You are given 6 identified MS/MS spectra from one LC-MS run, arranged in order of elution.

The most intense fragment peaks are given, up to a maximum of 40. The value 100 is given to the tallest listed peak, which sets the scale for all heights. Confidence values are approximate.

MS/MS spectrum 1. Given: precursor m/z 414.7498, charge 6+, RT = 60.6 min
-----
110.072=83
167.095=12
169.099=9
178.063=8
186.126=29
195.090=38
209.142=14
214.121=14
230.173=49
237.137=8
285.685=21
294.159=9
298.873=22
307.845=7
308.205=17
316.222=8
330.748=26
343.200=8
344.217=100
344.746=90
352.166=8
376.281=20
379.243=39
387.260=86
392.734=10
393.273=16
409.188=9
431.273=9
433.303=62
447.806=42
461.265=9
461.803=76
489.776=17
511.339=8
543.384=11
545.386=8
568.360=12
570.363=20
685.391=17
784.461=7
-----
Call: [+229.1629]-TK[+229.1629]PHVNVGTIGHVDHGK[+229.1629]
Estimated confidence: almost certain
Fragment ions: 110.072 immonium H, 167.095 internal-GH-CO, 186.126 internal-VN-CO, 195.090 internal-GH, 209.142 internal-HV-CO, 214.121 internal-VN, 230.173 tag ion, 237.137 internal-HV, 285.685 y(3)++, 294.159 internal-GHV, 307.845 y(6)+++, 308.205 b(4)+++, 343.200 y(4)++, 344.746 b(2)++, 352.166 internal-HVD, 376.281 y(1), 379.243 b(6)+++, 392.734 y(5)++, 393.273 b(3)++, 409.188 internal-GHVD, 431.273 b(8)+++, 433.303 y(2), 461.265 y(6)++, 461.803 b(4)++, 489.776 y(7)++, 511.339 b(5)++, 568.360 b(6)++, 570.363 y(3), 685.391 y(4), 784.461 y(5)

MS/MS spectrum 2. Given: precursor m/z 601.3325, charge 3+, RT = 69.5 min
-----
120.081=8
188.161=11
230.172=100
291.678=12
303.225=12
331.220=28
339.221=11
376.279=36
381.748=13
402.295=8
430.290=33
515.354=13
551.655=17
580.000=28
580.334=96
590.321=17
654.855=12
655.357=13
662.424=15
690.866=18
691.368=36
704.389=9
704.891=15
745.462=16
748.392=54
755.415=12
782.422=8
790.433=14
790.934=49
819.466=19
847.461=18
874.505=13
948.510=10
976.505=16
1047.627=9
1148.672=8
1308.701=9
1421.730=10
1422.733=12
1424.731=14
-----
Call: [+229.1629]-TVC[+57.0215]TGVEM[+15.9949]FRK[+229.1629]
Estimated confidence: almost certain
Fragment ions: 120.081 immonium F, 230.172 tag ion, 303.225 a(1), 331.220 b(1), 376.279 y(1), 402.295 a(2), 430.290 b(2), 515.354 y(2)-NH3, 580.000 precursor-CH4SO+++, 590.321 b(3), 662.424 y(3)-NH3, 691.368 b(4), 748.392 b(5), 819.466 a(6), 847.461 b(6), 948.510 a(7), 976.505 b(7), 1047.627 y(7)-CH4SO, 1148.672 y(8)-CH4SO, 1308.701 y(9)-CH4SO

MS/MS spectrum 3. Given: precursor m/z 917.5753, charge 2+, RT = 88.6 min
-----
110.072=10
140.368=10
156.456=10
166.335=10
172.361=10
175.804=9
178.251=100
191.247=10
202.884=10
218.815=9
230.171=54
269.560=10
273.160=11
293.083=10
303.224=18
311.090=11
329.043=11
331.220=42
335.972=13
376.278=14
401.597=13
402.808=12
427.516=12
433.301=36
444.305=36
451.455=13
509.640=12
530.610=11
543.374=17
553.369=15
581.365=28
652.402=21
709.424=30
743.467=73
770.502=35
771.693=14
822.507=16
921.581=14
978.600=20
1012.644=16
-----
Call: [+229.1629]-TLHAGIVGLPNVGK[+229.1629]
Estimated confidence: almost certain
Fragment ions: 110.072 immonium H, 230.171 tag ion, 303.224 a(1), 331.220 b(1), 376.278 y(1), 433.301 y(2), 444.305 b(2), 553.369 a(3), 581.365 b(3), 652.402 b(4), 709.424 b(5), 743.467 y(5), 822.507 b(6), 921.581 b(7), 978.600 b(8), 1012.644 y(8)

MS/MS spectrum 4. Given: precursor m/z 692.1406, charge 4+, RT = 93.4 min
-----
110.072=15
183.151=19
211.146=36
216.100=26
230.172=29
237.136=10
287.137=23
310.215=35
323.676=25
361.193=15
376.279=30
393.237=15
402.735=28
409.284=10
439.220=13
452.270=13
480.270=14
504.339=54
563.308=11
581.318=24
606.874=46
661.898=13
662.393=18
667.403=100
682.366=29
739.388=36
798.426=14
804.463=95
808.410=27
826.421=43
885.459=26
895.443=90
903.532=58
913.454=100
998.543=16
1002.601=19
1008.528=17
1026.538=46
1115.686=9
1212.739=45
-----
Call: [+229.1629]-YSTTGSSLLTNAQPLVVHYQK[+229.1629]
Estimated confidence: almost certain
Fragment ions: 110.072 immonium H, 183.151 internal-PL-CO, 211.146 internal-PL, 216.100 internal-TN, 230.172 tag ion, 237.136 internal-VH, 287.137 internal-TNA, 310.215 internal-PLV, 376.279 y(1), 393.237 b(1), 402.735 y(4)++, 409.284 internal-PLVV, 452.270 y(5)++, 480.270 b(2), 504.339 y(2), 563.308 b(3)-H2O, 581.318 b(3), 606.874 y(8)++, 662.393 y(9)-NH3++, 667.403 y(3), 682.366 b(4), 739.388 b(5), 798.426 a(6), 804.463 y(4), 808.410 b(6)-H2O, 826.421 b(6), 885.459 a(7), 895.443 b(7)-H2O, 903.532 y(5), 913.454 b(7), 998.543 a(8), 1002.601 y(6), 1008.528 b(8)-H2O, 1026.538 b(8), 1115.686 y(7), 1212.739 y(8)

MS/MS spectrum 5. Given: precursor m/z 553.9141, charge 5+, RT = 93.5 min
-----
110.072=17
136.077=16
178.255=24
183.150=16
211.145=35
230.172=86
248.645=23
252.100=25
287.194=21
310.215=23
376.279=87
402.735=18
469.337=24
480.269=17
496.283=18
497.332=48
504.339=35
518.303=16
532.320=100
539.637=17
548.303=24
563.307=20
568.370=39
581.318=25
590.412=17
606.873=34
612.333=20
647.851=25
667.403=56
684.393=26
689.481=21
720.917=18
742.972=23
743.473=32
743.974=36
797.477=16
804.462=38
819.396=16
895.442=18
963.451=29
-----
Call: [+229.1629]-YSTTGSSLLTNAQPLVVHYQK[+229.1629]
Estimated confidence: highly likely
Fragment ions: 110.072 immonium H, 136.077 immonium Y, 230.172 tag ion, 310.215 internal-PLV, 376.279 y(1), 402.735 y(4)++, 480.269 b(2), 504.339 y(2), 563.307 b(3)-H2O, 581.318 b(3), 606.873 y(8)++, 667.403 y(3), 804.462 y(4), 895.442 b(7)-H2O

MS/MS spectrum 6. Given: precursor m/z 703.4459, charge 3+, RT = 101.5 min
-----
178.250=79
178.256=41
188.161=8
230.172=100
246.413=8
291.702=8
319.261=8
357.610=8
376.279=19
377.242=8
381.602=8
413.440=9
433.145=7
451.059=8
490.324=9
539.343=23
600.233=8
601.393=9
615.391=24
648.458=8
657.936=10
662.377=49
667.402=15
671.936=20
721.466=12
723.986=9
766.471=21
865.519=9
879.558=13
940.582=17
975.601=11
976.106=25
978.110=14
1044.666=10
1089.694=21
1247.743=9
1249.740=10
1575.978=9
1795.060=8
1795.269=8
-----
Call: [+229.1629]-FGLDK[+229.1629]PLIVQYK[+229.1629]
Estimated confidence: almost certain
Fragment ions: 230.172 tag ion, 376.279 y(1), 377.242 b(1), 539.343 y(2), 615.391 b(7)++, 662.377 b(4), 667.402 y(3), 671.936 b(8)++, 721.466 b(9)++, 723.986 y(8)++, 766.471 y(4), 879.558 y(5), 1089.694 y(7)

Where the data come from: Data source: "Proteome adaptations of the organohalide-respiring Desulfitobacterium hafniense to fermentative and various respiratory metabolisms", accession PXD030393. Derived from Desulfitobacterium hafniense DCB-2. Recorded for this sample: strain: DCB-2; material: cells; extract: OFF-Gel peptide fraction; fraction: 12. The sample was digested using trypsin. Acquisition: HCD on Orbitrap Fusion Lumos.